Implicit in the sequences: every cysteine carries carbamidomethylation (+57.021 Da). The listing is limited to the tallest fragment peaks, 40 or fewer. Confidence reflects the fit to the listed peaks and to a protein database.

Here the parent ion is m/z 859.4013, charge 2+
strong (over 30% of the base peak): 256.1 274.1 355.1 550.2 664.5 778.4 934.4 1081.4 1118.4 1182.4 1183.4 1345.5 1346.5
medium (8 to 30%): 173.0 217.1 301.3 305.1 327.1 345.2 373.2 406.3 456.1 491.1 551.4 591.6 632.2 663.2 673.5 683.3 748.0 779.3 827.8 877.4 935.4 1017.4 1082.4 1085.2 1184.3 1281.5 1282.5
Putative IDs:
- GDTVYTM[+15.9949]GVDIGSTASK (0.99)
Modifications: oxidation on M7
Mass error: +0.2 ppm
Explained intensity: 76%
Bond coverage: 12 of 16
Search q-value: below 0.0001
From protein: (R)-2-hydroxyglutaryl-CoA dehydratase activator (hgdC, D6GTN4)
Protein positions: 2-18
Organism: Filifactor alocis
Neutral mass: 1716.788 Da
Identified fragments:
173.0 b2
217.1 y2-NH3
256.1 b3-H2O
274.1 b3
305.1 y3
345.2 a4
355.1 b4-H2O
373.2 b4
406.3 y4
550.2 y6
551.4 y6 13C
591.6 y12²⁺
663.2 y7
673.5 y13²⁺
778.4 y8
779.3 y8 13C
877.4 y9
934.4 y10
935.4 y10 13C
1081.4 y11
1082.4 y11 13C
1182.4 y12
1183.4 y12 13C
1345.5 y13
1346.5 y13 13C

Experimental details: Sample organism: Filifactor alocis. Recorded for this sample: material: cells; medium: fastidious anaerobe agar; time: 3 days; extract: tryptic digest (PreOmics iST). Digestion was done with trypsin. Acquired on Orbitrap Fusion with HCD. Fragment masses are of low resolution, good to about 0.5 m/z.